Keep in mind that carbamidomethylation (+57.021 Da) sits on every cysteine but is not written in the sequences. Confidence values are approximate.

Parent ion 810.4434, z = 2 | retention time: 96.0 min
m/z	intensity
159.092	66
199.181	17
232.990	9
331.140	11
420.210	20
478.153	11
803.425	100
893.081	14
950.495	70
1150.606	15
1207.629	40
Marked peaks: 159.092 = imm W; 199.181 = a2; 331.140 = int WGS; 420.210 = y4; 803.425 = y9; 950.495 = y10; 1150.606 = y12; 1207.629 = y13
Best hit: LLWGSLFGGGLVDSAK, good
Calculated mass: 1618.8719 Da | Intensity explained: 91% | Observed mass: 1618.872 Da | Residues whose order the peaks leave open: L1-W3, S5-L6, G8-V12, D13-K16

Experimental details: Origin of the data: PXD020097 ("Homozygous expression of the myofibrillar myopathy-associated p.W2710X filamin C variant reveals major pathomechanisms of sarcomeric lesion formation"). The specimen is from Mus musculus. Sample conditions: material: soleus muscle fiber sarcoplasm, laser-microdissected; extract: tryptic digest. The proteins were cleaved with trypsin. Tandem mass spectra were obtained on Q Exactive.